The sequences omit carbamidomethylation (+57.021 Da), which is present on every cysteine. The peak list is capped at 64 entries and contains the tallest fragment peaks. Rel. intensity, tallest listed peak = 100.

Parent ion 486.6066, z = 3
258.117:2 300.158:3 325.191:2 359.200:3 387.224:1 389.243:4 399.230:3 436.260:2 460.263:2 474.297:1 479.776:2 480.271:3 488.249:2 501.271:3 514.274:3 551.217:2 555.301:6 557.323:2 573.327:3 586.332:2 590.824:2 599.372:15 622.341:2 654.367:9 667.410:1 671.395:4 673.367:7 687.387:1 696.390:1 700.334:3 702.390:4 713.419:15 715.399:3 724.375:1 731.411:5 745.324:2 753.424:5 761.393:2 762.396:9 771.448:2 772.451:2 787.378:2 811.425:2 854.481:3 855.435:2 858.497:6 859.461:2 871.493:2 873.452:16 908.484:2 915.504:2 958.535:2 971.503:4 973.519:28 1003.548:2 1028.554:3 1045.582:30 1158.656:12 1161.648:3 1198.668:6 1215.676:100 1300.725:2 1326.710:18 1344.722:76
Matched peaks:
- y3, 359.20
- y6, 671.40
- y8^2, 436.26
- y9, 958.54
- y9^2, 479.78
- y10, 1045.58
- y11, 1158.66
- y12, 1215.68
- y13, 1344.72
- b3, 300.16
- y5-NH3, 555.30
- y6-NH3, 654.37
- y7-NH3, 753.42
- y8-NH3, 854.48
- y10-NH3, 1028.55
- y12-NH3, 1198.67
- y13-H2O, 1326.71
- internal STVV, 387.22
Best hit: IEGLSSTVVGRPSR (99%)
PTMs: none | Molecular formula: C61H108N20O21 | Matched intensity: 60% | From protein: BTB/POZ domain-containing protein 8 (Btbd8, D3YUB6) | Position in protein: 643-656 | Protein's organism: Mus musculus | Precursor neutral mass: 1456.798 Da | Order taken from the database: T7-V8, V9-R11, P12-R14

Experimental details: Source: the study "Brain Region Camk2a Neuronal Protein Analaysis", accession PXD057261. Sample source (organism): Mus musculus. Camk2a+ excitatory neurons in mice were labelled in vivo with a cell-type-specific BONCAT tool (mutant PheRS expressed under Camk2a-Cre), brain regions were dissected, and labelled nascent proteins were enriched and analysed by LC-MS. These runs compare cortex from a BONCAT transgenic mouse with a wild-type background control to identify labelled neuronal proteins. Brain tissue sonicated in urea/SDS lysis buffer, lipid and nucleic acid removal, pre-clearing, enrichment of azide-labelled proteins on DBCO agarose beads, digestion, desalting; nanoElute C18 25 cm, 32 min gradient, timsTOF Pro DDA-PASEF. Conditions of this sample: extract: BONCAT-labelled protein enrichment (DBCO beads). Digest: trypsin. Acquired on timsTOF Pro.